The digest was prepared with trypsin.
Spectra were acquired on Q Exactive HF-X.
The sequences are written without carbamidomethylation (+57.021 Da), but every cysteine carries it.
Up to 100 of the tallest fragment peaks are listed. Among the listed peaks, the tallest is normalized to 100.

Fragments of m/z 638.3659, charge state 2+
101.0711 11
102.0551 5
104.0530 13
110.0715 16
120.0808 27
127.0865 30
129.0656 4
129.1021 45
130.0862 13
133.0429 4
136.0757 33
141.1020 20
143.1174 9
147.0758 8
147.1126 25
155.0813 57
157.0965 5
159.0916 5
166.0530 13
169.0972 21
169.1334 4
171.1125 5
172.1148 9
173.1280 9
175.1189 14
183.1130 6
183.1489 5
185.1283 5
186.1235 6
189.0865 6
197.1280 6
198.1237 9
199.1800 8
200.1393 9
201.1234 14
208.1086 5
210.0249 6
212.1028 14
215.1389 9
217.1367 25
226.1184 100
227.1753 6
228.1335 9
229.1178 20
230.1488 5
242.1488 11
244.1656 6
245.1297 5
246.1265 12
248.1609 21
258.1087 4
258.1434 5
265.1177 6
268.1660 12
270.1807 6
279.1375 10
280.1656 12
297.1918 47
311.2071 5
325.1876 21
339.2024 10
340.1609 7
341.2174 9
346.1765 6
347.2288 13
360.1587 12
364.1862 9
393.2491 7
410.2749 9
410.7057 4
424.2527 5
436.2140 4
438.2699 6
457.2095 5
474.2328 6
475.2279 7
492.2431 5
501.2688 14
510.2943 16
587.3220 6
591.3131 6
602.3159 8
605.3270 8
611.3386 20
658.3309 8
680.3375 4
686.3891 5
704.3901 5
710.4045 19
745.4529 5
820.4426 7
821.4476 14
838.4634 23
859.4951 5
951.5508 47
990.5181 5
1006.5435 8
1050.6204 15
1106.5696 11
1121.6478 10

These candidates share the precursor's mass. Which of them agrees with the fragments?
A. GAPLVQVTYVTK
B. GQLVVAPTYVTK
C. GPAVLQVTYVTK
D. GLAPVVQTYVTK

Result: C, GPAVLQVTYVTK. b and y ion matches: 12 for A, 5 for B, 14 for C and 10 for D.

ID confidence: high
Marked peaks:
mz,ion
147.1126,y1
248.1609,y2
347.2288,y3
510.2943,y4
611.3386,y5
710.4045,y6
838.4634,y7
951.5508,y8
1050.6204,y9
1121.6478,y10
155.0813,b2
226.1184,b3
325.1876,b4
438.2699,b5
129.1021,y1-H2O
130.0862,y1-NH3
230.1488,y2-H2O
821.4476,y7-NH3
208.1086,b3-H2O
127.0865,a2
198.1237,a3
297.1918,a4
410.2749,a5
141.1020,internal PA-CO
143.1174,internal AV-CO
169.0972,internal PA
171.1125,internal AV
173.1280,internal VT-CO
183.1130,internal VT-H2O
200.1393,internal QV-CO
201.1234,internal VT
228.1335,internal QV
242.1488,internal LQ
265.1177,internal TY
268.1660,internal PAV
341.2174,internal VLQ
346.1765,internal VTY-H2O
364.1862,internal VTY
492.2431,internal QVTY
101.0711,imm. Q
136.0757,imm. Y